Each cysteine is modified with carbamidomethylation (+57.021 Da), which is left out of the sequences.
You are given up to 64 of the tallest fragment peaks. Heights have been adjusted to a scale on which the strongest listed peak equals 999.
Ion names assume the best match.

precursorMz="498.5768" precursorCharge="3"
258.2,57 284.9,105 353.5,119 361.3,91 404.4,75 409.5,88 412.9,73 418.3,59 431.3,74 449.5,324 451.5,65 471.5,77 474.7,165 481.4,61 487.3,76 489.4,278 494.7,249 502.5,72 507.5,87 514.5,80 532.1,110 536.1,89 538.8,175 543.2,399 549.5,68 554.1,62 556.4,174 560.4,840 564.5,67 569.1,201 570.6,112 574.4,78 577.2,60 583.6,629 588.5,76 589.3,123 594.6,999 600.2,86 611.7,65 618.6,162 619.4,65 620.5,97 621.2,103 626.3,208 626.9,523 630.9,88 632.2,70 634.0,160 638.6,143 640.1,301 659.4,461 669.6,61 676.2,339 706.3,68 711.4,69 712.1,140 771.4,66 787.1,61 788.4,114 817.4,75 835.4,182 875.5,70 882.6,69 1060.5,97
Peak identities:
- y2, 361.3
- y3, 489.4
- y4, 560.4
- y5, 659.4
- y6, 788.4
- y7, 875.5
- y9, 1060.5
- y10^2, 594.6
- y11^2, 638.6
- y12^2, 712.1
- b7, 706.3
- b8, 835.4
- b8^2, 418.3
- b5-18, 487.3
- b8-18, 817.4
- b8-18^2, 409.5
What it could be:
#1 AM(+15.99)SKANSEVAQWR 0.99
Calculated monoisotopic mass: 1492.7093 Da; Share of listed intensity explained: 36%; Backbone bonds with an ion: 10 of 12; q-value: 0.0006; Precursor neutral mass: 1492.709 Da; Order taken from the database: A5-N6, W12-R13

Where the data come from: The sample originates from Pogona vitticeps. Cleaved with trypsin. Recorded on Orbitrap Fusion Lumos. Fragment masses are of low resolution, good to about 0.5 m/z.